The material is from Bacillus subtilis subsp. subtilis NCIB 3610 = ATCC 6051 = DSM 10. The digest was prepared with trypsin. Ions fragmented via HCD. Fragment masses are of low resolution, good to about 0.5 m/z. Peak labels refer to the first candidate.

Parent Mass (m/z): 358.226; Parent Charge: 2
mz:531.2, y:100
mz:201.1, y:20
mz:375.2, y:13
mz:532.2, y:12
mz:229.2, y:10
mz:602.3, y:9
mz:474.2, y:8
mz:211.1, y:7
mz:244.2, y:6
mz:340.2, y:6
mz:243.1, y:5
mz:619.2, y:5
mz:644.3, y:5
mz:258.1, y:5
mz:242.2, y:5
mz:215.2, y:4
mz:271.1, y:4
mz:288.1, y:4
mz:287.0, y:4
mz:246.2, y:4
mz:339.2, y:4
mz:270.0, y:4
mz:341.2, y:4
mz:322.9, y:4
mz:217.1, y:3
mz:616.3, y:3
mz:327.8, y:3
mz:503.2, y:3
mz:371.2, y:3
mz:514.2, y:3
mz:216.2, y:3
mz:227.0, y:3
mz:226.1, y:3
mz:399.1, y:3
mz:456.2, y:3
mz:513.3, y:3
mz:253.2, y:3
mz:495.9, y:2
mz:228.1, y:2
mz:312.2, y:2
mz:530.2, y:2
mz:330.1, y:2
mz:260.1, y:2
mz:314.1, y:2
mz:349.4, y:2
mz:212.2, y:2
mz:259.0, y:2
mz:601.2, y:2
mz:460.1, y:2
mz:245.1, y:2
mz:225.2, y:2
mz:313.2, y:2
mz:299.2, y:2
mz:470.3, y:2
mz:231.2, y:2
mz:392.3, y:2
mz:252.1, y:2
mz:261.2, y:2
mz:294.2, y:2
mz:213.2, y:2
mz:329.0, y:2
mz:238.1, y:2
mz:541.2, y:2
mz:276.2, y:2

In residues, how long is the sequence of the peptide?
7 residues in total.

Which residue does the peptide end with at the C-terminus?
It is arginine (R).

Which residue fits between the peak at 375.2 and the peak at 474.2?
That is a gap of 99.0, so it matches valine (V) (residue mass 99.1).

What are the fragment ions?
y2+ at 288.1, y3+ at 375.2, y4+ at 474.2, y5+ at 531.2, y6+ at 644.3, b3+ at 242.2, y2-NH3+ at 271.1, y4-H2O+ at 456.2, y5-NH3+ at 514.2, y5+ isotope at 532.2

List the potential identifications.
ALGVSIR (confidence 99%)

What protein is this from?
Putative sigma L-dependent transcriptional regulator YqiR (yqiR, P54529), residues 669 to 675.

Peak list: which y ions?
y2, y3, y4, y5 and y6.

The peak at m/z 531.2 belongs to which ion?
m/z 531.2 represents y5+, namely the last 5 residues (GVSIR), charge 1+.

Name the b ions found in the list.
b3.